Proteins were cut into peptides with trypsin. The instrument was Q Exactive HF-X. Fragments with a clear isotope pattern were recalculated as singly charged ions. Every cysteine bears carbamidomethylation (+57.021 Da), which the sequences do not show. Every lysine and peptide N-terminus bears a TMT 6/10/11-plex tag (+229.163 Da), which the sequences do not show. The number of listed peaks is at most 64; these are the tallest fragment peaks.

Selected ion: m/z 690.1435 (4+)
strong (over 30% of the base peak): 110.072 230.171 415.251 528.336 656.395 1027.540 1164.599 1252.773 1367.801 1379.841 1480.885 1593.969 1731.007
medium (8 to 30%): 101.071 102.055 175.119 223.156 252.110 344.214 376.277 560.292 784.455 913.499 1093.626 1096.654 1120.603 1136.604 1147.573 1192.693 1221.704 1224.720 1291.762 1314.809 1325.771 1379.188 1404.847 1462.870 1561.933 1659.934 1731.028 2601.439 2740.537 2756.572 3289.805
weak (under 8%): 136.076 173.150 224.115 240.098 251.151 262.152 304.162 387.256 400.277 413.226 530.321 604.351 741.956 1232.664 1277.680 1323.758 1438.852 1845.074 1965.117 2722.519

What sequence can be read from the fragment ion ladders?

In neutral form, the 4+ precursor at m/z 690.1435 has a mass of 2756.545 Da.

With water plus a proton (19.018) as the starting point, the y ladder from the C-terminus reads:
y1 175.119: +156.101 = R
y3 413.226: +238.107 = a gap (could be H + T, in either order)
y? 1252.773: +839.547 = residues not identified by this step
y? 1367.801: +115.028 = D
y? 1480.885: +113.084 = L/I
y? 1593.969: +113.084 = L/I
y? 1731.028: +137.059 = H
y? 1845.074: +114.046 = N
Between the last y ion and the whole peptide (MH+): 912.48 = residues not identified by this step

The b-ion series, read from the N-terminus, with a start of 1.007 (one proton):
b1 344.214: +343.207 = N with the terminal +229.16
b2 415.251: +71.037 = A
b3 528.336: +113.085 = L/I
b4 656.395: +128.059 = Q
b5 784.455: +128.060 = Q
b6 913.499: +129.044 = E
b7 1027.540: +114.041 = N
b8 1164.599: +137.059 = H
b9 1277.680: +113.081 = L/I

So far the sequence reads NALQQENHLLD[gap 839.547][gap 238.107]R, with masses in place of the unread parts. Read L as L or I.

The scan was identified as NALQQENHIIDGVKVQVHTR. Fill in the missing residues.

839.547 Da is GVK(tmt)VQV, whose residues add up to 839.543.
238.107 Da is HT, whose residues add up to 238.107.
Calculated mass 2756.545 Da; observed 2756.545 Da.

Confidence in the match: 0.99
Marked peaks:
101.071,Q immonium
102.055,E immonium
110.072,H immonium
175.119,y1
223.156,int. HI-CO
224.115,int. NH-CO
230.171,cleaved tag
251.151,int. HI
252.110,int. NH
344.214,b1
387.256,a2
413.226,y3
415.251,b2
528.336,b3
656.395,b4
784.455,b5
913.499,b6
1027.540,b7
1136.604,a8
1147.573,b8-NH3
1164.599,b8
1252.773,y9
1277.680,b9
1367.801,y10
1462.870,y11-H2O
1480.885,y11
1593.969,y12
1731.028,y13
1845.074,y14